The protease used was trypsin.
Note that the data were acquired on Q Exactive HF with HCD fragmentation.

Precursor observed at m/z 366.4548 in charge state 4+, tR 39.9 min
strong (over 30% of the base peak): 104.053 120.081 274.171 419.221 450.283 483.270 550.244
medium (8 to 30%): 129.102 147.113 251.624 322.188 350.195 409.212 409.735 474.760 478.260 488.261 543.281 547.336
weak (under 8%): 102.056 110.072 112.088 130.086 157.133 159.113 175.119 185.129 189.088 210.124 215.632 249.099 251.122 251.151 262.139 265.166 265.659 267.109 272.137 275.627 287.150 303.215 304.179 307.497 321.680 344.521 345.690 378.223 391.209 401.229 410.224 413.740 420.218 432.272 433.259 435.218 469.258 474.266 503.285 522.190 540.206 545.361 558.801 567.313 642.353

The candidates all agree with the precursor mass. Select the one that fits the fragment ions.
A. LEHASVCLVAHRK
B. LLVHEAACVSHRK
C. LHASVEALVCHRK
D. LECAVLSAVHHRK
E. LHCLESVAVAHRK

It is C, LHASVEALVCHRK.

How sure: very strong, 99%
Marked peaks: {"147.113": "y(1)", "303.215": "y(2)", "543.281": "y(4)", "642.353": "y(5)", "321.680": "y(5)²⁺", "378.223": "y(6)²⁺", "413.740": "y(7)²⁺", "478.260": "y(8)²⁺", "251.151": "b(2)", "322.188": "b(3)", "129.102": "y(1)-H2O", "130.086": "y(1)-NH3", "469.258": "y(8)-H2O²⁺", "304.179": "b(3)-H2O", "391.209": "b(4)-H2O", "102.056": "Imm-E", "110.072": "Imm-H", "112.088": "Imm-R-NH3"}